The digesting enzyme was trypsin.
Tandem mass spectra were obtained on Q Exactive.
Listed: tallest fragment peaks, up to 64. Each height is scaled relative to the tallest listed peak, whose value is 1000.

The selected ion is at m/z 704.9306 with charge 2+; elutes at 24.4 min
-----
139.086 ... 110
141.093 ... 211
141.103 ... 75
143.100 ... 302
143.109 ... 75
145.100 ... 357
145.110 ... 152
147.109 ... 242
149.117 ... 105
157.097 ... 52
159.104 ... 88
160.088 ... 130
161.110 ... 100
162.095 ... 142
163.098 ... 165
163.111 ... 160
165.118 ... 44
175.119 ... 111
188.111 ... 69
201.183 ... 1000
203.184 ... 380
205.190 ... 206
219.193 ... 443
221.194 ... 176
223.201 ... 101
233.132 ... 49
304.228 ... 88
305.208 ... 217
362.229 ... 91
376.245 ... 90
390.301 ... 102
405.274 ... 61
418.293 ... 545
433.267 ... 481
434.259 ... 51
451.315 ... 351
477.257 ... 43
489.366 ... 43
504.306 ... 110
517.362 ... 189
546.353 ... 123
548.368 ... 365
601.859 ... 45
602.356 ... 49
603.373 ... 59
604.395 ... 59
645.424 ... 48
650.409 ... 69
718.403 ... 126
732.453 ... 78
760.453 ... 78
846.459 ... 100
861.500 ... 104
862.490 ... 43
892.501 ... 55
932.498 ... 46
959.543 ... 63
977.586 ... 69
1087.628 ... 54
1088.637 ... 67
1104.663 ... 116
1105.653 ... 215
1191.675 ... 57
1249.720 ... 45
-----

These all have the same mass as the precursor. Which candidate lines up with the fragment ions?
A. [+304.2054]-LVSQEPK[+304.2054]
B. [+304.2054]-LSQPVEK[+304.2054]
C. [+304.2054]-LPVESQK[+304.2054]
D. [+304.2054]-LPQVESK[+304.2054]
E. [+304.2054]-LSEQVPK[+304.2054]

A.

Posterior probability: 98%
Matched peaks: b(1) 418.29 | y(2) 548.37 | y(1) 451.32 | b(2) 517.36 | b(5) 861.50 | a(1) 390.30 | b(4) 732.45 | b(3) 604.40 | y(5) 892.50 | a(2) 489.37